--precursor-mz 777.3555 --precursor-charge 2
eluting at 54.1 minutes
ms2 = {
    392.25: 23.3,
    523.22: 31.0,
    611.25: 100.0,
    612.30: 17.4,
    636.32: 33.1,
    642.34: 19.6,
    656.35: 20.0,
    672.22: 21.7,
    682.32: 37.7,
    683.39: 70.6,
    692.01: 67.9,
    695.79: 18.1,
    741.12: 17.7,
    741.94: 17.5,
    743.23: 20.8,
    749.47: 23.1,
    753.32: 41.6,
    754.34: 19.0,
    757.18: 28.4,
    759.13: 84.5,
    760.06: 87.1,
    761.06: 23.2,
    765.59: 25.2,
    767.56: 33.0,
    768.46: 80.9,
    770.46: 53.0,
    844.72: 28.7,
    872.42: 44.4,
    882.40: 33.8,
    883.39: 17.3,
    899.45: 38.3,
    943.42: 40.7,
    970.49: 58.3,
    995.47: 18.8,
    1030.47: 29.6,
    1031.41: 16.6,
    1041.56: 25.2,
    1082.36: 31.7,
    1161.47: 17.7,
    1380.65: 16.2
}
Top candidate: DNELSLEAAGDYTR
Probability correct: 0.90
Modified residues: none | Formula: C64H100N18O27 | Theoretical neutral mass: 1552.7005 Da | Precursor error: -2.6 ppm | Explained intensity: 35% | Backbone bonds with an ion: 6 of 13 | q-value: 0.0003
Annotated peaks: {"611.25": "y5+", "682.32": "y6+", "753.32": "y7+", "882.40": "y8+", "995.47": "y9+", "1082.36": "y10+", "672.22": "b6+", "872.42": "b8+", "943.42": "b9+", "768.46": "parent-H2O++", "612.30": "y5+ 13C", "754.34": "y7+ 13C", "883.39": "y8+ 13C"}

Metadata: The digest was prepared with trypsin. The fragments were produced by CID. Low-resolution MS/MS; allow 0.5 m/z on fragment masses.